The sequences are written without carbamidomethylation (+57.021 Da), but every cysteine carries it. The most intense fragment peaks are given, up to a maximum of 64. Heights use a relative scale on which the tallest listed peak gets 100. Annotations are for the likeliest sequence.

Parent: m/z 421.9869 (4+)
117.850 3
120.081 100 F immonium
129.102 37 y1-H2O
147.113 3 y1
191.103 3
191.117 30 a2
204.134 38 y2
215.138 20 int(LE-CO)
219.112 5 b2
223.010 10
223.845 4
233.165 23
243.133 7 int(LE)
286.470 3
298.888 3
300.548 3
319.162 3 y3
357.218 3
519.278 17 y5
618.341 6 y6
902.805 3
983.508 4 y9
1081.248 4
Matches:
#1 AFLEIKDLHVSIDGK: high, 99%
PTMs: none | Formula: C77H125N19O23 | Backbone bonds with an ion: 7 of 14 | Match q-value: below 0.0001 | Species: Nitrososphaera viennensis | Order taken from the database: A1-F2, L3-K6, D7-H9, S11-I12

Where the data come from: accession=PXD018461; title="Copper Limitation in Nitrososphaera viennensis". Sample from Nitrososphaera viennensis EN76. Sample details: strain: EN76; material: cells; treatment: copper limitation (TETA chelator); time: 13 days; extract: TRIzol protein extract. Protease used: trypsin. Analysis was carried out on Q Exactive Plus. The peak lists were processed by MaxQuant, which moves fragments of known charge to their 1+ m/z.